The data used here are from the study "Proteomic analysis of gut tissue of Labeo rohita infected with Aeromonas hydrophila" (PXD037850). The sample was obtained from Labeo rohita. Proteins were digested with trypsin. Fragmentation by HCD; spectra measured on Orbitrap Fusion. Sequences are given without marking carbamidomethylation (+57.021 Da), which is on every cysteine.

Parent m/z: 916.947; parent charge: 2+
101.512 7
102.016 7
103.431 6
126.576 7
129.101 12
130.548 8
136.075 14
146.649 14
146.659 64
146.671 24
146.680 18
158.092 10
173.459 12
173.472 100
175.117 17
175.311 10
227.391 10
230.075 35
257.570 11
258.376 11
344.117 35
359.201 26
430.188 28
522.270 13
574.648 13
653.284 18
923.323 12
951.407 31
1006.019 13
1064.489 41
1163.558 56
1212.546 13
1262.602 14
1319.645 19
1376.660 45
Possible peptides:
- NDNLGGVVIADNEYPSR: 99%
Modified residues: none
Explained intensity: 45%
Bond coverage: 9 of 16
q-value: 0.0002
Protein match: Synaptobrevin-like protein (ROHU_012832, A0A498N3I9)
Protein positions: 72-88
Taxon: Labeo rohita
Neutral mass: 1831.879 Da
Order not shown by the fragments: N1-D2, G6-V7, A10-Y14, P15-S16
Interpreted peaks: 1163.56 is y10, 1376.66 is y13, 1064.49 is y9, 230.08 is b2, 344.12 is b3, 951.41 is y8, 359.20 is y3, 1319.65 is y12, 653.28 is b7-NH3, 175.12 is y1, 136.08 is Imm-Y, 158.09 is y1-NH3